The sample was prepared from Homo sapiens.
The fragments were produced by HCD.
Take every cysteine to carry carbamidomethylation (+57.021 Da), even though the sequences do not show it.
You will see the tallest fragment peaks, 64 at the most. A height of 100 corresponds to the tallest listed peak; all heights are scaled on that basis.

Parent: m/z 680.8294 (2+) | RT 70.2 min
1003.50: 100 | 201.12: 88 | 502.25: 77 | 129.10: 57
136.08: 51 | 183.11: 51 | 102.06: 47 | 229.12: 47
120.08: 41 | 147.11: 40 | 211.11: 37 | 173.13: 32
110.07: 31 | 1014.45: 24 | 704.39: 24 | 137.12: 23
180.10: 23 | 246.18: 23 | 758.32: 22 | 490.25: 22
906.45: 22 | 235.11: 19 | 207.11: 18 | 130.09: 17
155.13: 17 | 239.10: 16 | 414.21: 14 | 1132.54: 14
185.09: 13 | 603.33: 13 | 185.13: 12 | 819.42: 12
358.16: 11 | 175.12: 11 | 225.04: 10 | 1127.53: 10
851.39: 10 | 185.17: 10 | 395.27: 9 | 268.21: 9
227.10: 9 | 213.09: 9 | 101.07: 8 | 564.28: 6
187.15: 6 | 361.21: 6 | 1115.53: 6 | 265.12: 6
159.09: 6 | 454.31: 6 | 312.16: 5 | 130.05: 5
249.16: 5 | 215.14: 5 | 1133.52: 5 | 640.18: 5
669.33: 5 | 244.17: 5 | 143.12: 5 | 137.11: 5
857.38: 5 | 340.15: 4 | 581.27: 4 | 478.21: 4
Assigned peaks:
- 102.06: a1
- 129.10: y1-H2O
- 130.09: y1-NH3
- 147.11: y1
- 185.09: int(PS)
- 187.15: int(TI-CO)
- 201.12: a2
- 211.11: b2-H2O
- 215.14: int(TI)
- 227.10: int(EP)
- 229.12: b2
- 246.18: y2
- 340.15: b3-H2O
- 358.16: b3
- 361.21: y3
- 490.25: y4
- 502.25: y9++
- 603.33: y5
- 704.39: y6
- 758.32: b7
- 819.42: y7
- 906.45: y8
- 1003.50: y9
- 1115.53: y10-NH3
- 1132.54: y10
Leading candidate: EVEPSDTIEN(deam)VK [0.99]
Molecular formula: C57H93N13O25
Bond coverage: 10 of 11
Order not fixed by the main ion series: E1-V2